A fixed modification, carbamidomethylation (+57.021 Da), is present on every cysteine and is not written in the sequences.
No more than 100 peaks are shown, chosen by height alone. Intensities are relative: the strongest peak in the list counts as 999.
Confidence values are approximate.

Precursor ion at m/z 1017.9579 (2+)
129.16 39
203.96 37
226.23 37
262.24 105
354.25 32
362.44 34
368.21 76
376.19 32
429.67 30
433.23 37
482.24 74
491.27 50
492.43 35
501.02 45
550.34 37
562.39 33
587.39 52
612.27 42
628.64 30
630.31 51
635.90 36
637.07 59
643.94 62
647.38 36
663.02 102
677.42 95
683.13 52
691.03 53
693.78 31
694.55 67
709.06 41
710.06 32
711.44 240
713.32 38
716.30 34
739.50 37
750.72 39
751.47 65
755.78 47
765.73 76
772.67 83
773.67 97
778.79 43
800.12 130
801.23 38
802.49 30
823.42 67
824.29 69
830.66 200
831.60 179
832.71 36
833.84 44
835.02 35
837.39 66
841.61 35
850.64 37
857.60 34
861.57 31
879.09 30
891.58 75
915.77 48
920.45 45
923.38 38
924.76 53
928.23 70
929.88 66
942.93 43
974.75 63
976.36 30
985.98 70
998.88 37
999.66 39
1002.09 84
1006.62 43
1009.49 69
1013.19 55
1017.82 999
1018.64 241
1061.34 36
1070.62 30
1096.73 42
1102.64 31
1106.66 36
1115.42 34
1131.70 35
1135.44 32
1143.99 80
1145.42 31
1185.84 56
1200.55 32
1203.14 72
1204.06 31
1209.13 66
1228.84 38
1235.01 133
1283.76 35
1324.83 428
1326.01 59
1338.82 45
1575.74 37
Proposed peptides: {"GYM[Oxidation]NNDPPPELNDEASKK": "high"}
Modifications: oxidation on M3
Formula: C85H131N23O33S
Calculated mass: 2033.9000 Da
Mass error: +0.6 ppm
Matched intensity: 18%
Bonds covered: 8 of 17
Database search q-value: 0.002
Precursor neutral mass: 2033.901 Da
Residues the ladder does not order: G1-M3, N5-D6, P7-E10, L11-N12, S16-K18
Fragment matches:
y3+	362.44
y4+	433.23
y5+	562.39
y6+	677.42
y12+	1324.83
y12++	663.02
b3+	368.21
b4+	482.24
b6+	711.44
b10+	1131.70
y1-H2O+	129.16
y12+ 13C	1326.01

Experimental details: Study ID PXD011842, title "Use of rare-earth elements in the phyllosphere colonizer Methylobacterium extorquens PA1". The sample comes from Methylorubrum extorquens PA1. Experimental condition: strain: PA1; material: bacterial cells. The digestion used trypsin. Spectra from Orbitrap Fusion, fragmentation method HCD. Fragment masses are of low resolution, good to about 0.5 m/z.